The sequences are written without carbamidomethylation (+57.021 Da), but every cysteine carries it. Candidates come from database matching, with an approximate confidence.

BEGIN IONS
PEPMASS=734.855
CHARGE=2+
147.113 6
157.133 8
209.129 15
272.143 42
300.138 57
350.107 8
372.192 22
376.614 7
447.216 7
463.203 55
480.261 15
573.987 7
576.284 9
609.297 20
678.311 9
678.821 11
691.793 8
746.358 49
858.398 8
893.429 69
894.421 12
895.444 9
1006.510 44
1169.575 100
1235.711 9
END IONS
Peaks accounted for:
- 480.261: y4
- 609.297: y5 +E
- 746.358: y6 +H
- 893.429: y7 +F
- 447.216: y7^2
- 1006.510: y8 +I
- 1169.575: y9 +Y
- 300.138: b2 +(+26)-IC
- 463.203: b3 +Y
- 576.284: b4 +I
- 272.143: a2
Proposed peptide: (+26)-ICYIFHETFGR
Posterior probability: 90%
PTMs: an acetaldehyde adduct on the N-terminus; Protein: Dynamin-1-like protein (Dnm1l, Q8K1M6); Location: 366-376; Taxon: Mus musculus; Neutral mass: 1467.695 Da

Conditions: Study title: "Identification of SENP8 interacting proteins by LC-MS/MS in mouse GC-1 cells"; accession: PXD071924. organism=Mus musculus. Conditions of this sample: strain: GC-1 spermatogonial cell line; material: cell lysate; genotype: Flag-SENP8 overexpression; extract: anti-Flag immunoprecipitation, in-gel digest. Digested with trypsin. The mass spectrometer used for acquisition was Orbitrap Fusion Lumos. The software merged each recognised isotope cluster into one peak at charge 1.